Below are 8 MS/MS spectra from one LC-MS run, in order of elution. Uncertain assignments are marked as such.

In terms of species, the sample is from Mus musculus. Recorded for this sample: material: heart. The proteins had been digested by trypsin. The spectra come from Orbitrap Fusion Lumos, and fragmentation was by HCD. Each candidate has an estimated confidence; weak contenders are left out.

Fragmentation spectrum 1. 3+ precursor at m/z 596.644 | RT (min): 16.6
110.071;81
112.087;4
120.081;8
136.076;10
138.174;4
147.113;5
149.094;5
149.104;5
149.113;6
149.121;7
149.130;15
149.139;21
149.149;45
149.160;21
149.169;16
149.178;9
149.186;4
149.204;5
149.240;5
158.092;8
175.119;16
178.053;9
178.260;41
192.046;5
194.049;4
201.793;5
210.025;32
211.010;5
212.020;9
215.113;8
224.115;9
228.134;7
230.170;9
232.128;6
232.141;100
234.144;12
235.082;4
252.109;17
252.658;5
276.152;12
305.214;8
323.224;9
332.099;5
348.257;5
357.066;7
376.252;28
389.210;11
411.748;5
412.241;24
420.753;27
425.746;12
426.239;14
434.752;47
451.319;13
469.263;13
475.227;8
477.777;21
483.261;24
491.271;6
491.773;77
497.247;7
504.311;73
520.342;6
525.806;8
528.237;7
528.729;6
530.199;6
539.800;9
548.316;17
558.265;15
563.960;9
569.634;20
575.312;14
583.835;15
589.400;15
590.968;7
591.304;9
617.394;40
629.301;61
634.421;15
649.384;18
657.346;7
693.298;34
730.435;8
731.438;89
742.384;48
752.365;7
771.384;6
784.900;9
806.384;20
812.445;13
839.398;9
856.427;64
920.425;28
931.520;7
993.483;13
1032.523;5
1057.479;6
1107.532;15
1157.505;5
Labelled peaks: y1 +R = 175.119; y2 +G = 232.141; y4 +QN(deam) = 475.227; y6 +AM(ox) = 693.298; y7 +I = 806.384; y8 +N = 920.425; y9 +H = 1057.479; b1 +(tmtpro)-A = 376.252; b2 +Q = 504.311; b3 +I = 617.394; b4 +N = 731.438; b5^2 +H = 434.752; b6^2 +N = 491.773; b7^2 +I = 548.316; b8^2 +A = 583.835; b9^2 +M(ox) = 657.346; y1-17 = 158.092; y2-17 = 215.113; y5-64 = 558.265; y6-64 = 629.301; y7-64 = 742.384; y8-64 = 856.427; y9-64 = 993.483; y10-64 = 1107.532; b5-18^2 = 425.746; b5-17^2 = 426.239; b6-17^2 = 483.261; b7-17^2 = 539.800; a1 = 348.257; a3 = 589.400; prec-64^3 = 575.312; prec-17^3 = 590.968; int(NH-28) = 224.115; int(IN) = 228.134; int(NH) = 252.109; imm. H = 110.071; imm. R-17 = 112.087; whole tag = 305.214; prec-17^3 isotope = 591.304
Top hit: (tmtpro)-AQINHNIAM(ox)QN(deam)GR (confident, 98%)

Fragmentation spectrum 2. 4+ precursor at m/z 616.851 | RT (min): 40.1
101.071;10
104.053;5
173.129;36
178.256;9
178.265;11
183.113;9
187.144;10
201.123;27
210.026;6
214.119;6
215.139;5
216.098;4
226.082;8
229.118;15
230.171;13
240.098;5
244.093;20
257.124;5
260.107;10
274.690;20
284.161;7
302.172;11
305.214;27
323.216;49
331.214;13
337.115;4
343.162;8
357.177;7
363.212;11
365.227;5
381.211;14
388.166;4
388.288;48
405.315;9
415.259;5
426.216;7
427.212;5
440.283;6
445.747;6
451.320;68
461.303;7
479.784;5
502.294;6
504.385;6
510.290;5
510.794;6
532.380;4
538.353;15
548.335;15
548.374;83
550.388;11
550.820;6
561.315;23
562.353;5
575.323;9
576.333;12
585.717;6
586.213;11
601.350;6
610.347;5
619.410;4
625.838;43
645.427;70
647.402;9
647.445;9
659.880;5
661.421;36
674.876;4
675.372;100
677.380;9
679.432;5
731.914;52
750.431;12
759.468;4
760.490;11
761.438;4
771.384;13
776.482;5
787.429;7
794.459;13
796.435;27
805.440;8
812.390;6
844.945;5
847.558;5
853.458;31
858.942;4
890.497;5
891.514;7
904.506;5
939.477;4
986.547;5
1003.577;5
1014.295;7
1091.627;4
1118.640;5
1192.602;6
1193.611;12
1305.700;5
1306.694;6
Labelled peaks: y1 +K(tmtpro) = 451.320; y2 +P = 548.374; y2^2 = 274.690; y3 +P = 645.427; y3^2 = 323.216; y4 +N = 759.468; b2 +TV = 201.123; b3 +T = 302.172; b4 +I = 415.259; b5 +K(tmtpro) = 847.558; b7 +ED = 1091.627; b8^2 +Q = 610.347; b9^2 +V = 659.880; b12^2 +MQQ = 853.458; b2-18 = 183.113; b3-18 = 284.161; b12-17^2 = 844.945; a2 = 173.129; int(DQV) = 343.162; int(MQQ) = 388.166; int(TIK(tmtpro)) = 647.445; int(K(tmtpro)ED) = 677.380; int(TIK(tmtpro)E) = 776.482; int(K(tmtpro)EDQ) = 805.440; imm. Q = 101.071; imm. M = 104.053; whole tag = 305.214
Top hit: TVTIK(tmtpro)EDQVMQQNPPK(tmtpro) (confident, 99%)

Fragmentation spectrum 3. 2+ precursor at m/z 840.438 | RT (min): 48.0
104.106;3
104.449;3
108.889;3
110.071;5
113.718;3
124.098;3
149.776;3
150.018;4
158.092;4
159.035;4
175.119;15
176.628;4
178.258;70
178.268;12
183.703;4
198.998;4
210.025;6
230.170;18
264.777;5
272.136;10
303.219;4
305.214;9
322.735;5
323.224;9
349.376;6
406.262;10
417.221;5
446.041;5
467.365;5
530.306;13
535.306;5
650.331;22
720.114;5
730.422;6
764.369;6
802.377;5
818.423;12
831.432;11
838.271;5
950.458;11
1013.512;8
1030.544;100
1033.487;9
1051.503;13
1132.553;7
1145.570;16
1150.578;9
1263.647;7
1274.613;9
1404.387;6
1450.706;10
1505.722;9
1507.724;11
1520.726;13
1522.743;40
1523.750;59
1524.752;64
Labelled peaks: y1 +R = 175.119; y3 +QN = 417.221; y4 +I = 530.306; y6 +TV = 730.422; y9 +GGW = 1030.544; y10 +N(deam) = 1145.570; y11 +E = 1274.613; b1 +(tmtpro)-T = 406.262; b2 +E = 535.306; b3 +N(deam) = 650.331; b5 +GG = 764.369; b6 +W = 950.458; b7 +T = 1051.503; b8 +V = 1150.578; b9 +I = 1263.647; y1-17 = 158.092; y2-17 = 272.136; y9-17 = 1013.512; b7-18 = 1033.487; b8-18 = 1132.553; prec-18^2 = 831.432; whole tag = 305.214
Top hit: (tmtpro)-TEN(deam)GGWTVIQNR (confident, 99%)

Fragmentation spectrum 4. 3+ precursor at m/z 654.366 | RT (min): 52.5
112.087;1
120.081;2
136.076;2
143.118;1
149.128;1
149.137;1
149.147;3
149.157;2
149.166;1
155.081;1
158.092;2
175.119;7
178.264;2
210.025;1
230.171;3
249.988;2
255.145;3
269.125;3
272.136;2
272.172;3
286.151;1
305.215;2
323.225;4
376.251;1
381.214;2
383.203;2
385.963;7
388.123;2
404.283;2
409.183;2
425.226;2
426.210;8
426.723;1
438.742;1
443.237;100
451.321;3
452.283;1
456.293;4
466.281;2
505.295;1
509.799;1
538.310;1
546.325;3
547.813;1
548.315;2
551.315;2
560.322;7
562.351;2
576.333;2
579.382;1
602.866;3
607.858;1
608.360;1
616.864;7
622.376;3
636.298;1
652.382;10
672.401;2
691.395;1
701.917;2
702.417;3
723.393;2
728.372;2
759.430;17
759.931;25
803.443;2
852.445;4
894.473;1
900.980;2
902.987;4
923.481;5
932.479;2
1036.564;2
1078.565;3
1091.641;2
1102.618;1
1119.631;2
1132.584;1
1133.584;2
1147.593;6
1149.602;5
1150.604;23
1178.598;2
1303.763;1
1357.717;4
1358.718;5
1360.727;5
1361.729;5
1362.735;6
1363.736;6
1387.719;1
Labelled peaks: y1 +R = 175.119; y4 +PGN = 443.237; y7 +AVD = 728.372; b1 +(tmtpro)-V = 404.283; b5^2 = 466.281; b6^2 +S = 509.799; b7 +T = 1119.631; b7^2 = 560.322; b8^2 +I = 616.864; b9 +A = 1303.763; b9^2 = 652.382; b10^2 +V = 701.917; b11^2 +D = 759.430; y1-17 = 158.092; y2-17 = 272.136; y4-18 = 425.226; y4-17 = 426.210; b3-17 = 672.401; b7-17 = 1102.618; b7-18^2 = 551.315; b8-18^2 = 607.858; a7 = 1091.641; int(PG) = 155.081; int(PGN) = 269.125; int(RE) = 286.151; imm. R-17 = 112.087; whole tag = 305.215; b8-18^2 isotope = 608.360; b10^2 isotope = 702.417; b11^2 isotope = 759.931
Top hit: (tmtpro)-VRELESTIAVDPGNR picked at isotope +1 (confident, 99%)

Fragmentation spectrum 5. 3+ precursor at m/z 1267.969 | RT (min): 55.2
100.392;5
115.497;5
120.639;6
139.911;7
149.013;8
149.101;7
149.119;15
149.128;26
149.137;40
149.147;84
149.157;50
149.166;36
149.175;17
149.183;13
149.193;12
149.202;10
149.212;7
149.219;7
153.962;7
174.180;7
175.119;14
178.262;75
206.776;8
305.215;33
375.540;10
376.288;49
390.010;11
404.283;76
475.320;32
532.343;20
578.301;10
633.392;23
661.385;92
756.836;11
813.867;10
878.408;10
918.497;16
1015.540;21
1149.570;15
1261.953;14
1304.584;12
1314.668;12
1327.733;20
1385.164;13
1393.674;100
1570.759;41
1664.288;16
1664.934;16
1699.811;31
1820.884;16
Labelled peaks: y1 +R = 175.119; y8 = 918.497; y12 = 1327.733; y20^2 = 1149.570; y25^2 = 1393.674; y29^2 = 1570.759; b1 +(tmtpro)-V = 404.283; b2 +A = 475.320; b3 +G = 532.343; b4 +E = 661.385; b8 = 1015.540; y25-17^2 = 1385.164; a1 = 376.288; a4 = 633.392; prec-17^3 = 1261.953; whole tag = 305.215
Top hit: (tmtpro)-VAGEPAADGTVAC(cam)PC(cam)C(cam)QAPTRPQALSTNLQLSR picked at isotope +1 (fairly confident, 90%)

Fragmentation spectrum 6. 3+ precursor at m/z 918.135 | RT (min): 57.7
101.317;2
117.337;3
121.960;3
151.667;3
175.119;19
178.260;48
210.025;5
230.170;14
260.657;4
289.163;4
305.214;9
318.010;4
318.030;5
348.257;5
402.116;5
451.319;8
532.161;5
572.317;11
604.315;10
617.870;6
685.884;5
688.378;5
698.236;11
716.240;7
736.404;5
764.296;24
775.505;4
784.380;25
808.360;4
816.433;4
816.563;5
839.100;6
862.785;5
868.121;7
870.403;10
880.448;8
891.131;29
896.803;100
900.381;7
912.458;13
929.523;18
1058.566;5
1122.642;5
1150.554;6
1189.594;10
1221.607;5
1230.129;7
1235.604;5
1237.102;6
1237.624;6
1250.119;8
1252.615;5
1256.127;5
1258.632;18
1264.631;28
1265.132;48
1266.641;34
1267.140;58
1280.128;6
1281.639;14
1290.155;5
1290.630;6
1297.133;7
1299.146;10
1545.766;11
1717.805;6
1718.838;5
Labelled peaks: y1 +R = 175.119; y2 +N = 289.163; y6 = 688.378; y7 +Q = 816.433; y8 +I = 929.523; y9 +E = 1058.566; y10 +M = 1189.594; y13 +LNE = 1545.766; y15^2 +GD(na) = 870.403; b5^2 = 604.315; b10^2 = 912.458; prec-64^3 = 896.803; whole tag = 305.214
Top hit: (tmtpro)-K(tmtpro)M(ox)EGDLNEMEIQLSQANR + a sodium ion in place of a proton (+21.982 Da) (site open) (tentative, 40%) / something else (tentative, 60%)

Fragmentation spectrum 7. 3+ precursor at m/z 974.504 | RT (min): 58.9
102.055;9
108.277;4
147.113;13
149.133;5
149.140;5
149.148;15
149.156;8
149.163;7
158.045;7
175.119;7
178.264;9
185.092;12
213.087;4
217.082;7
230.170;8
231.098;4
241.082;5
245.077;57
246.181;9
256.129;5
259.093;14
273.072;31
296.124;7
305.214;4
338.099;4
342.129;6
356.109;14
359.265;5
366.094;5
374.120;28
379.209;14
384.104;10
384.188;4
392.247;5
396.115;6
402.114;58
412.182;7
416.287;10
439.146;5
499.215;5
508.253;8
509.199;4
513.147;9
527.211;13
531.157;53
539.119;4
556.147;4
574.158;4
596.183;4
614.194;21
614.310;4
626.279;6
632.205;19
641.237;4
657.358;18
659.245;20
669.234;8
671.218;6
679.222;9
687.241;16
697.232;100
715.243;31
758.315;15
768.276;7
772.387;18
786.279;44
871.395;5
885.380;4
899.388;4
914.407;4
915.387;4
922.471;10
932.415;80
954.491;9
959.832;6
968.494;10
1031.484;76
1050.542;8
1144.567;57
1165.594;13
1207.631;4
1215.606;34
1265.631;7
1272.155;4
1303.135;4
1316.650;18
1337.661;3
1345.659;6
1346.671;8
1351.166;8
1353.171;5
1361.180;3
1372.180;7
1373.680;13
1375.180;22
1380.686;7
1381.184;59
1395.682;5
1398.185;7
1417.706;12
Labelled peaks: y1 +R = 175.119; y3 +FG = 379.209; y4 +E = 508.253; y12^2 = 1050.542; y14^2 +TE = 1165.594; y16^2 +AE = 1265.631; b1 +(tmtpro)-S = 392.247; b13^2 = 1207.631; b14^2 +E = 1272.155; prec-18^3 = 968.494; imm. E = 102.055; whole tag = 305.214
Top hit: (tmtpro)-SAETEK(tmtpro)EMANMK(tmtpro)EEFGR plus a sodium ion in place of a proton (+21.982 Da), site not determined (tentative, 40%) / something else (tentative, 60%)

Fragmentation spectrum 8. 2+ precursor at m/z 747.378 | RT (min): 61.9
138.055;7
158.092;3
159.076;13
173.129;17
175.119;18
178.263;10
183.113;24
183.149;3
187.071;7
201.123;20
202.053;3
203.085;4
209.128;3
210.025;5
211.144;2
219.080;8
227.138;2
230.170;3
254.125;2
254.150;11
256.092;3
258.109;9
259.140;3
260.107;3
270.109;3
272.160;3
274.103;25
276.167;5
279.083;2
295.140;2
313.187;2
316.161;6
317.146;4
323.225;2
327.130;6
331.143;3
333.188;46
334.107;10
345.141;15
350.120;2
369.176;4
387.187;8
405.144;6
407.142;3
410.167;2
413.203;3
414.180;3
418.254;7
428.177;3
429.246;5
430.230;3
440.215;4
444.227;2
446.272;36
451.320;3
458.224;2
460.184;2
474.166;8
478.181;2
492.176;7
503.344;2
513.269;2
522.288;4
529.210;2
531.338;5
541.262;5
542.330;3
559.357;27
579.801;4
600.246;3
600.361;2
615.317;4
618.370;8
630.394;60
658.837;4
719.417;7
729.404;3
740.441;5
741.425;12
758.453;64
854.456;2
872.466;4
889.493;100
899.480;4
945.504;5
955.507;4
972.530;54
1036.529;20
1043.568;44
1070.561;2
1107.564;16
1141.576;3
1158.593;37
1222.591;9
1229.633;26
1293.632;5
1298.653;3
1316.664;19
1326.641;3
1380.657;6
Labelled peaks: y1 +R = 175.119; y2 +T = 276.167; y3 +G = 333.188; y4 +L = 446.272; y5 +L = 559.357; y6 +A = 630.394; y7 +Q = 758.453; y8 +M = 889.493; y9 +M(ox) = 1036.529; y10 +A = 1107.564; y11 +D = 1222.591; y12 +A = 1293.632; y13 +S = 1380.657; b2 +IS = 201.123; b3 +A = 272.160; b4 +D = 387.187; b5 +A = 458.224; y1-17 = 158.092; y2-17 = 259.140; y3-17 = 316.161; y4-17 = 429.246; y5-17 = 542.330; y7-18 = 740.441; y7-17 = 741.425; y8-17 = 872.466; y9-64 = 972.530; y10-64 = 1043.568; y11-64 = 1158.593; y12-64 = 1229.633; y13-64 = 1316.664; b2-18 = 183.113; b3-18 = 254.150; b4-18 = 369.176; b5-18 = 440.215; b6-64 = 541.262; a2 = 173.129; a5 = 430.230; int(SA) = 159.076; int(AD) = 187.071; int(AM(ox)) = 219.080; int(SAD-18) = 256.092; int(ADA) = 258.109; int(MQ) = 260.107; int(SAD) = 274.103; int(M(ox)M) = 279.083; int(QAL) = 313.187; int(MQA) = 331.143; int(DAM(ox)) = 334.107; int(SADA) = 345.141; int(AM(ox)M) = 350.120; int(ADAM(ox)) = 405.144; int(M(ox)MQ) = 407.142; int(MQAL) = 444.227; int(AM(ox)MQ) = 478.181
Top hit: ISADAM(ox)MQALLGTR (confident, 99%)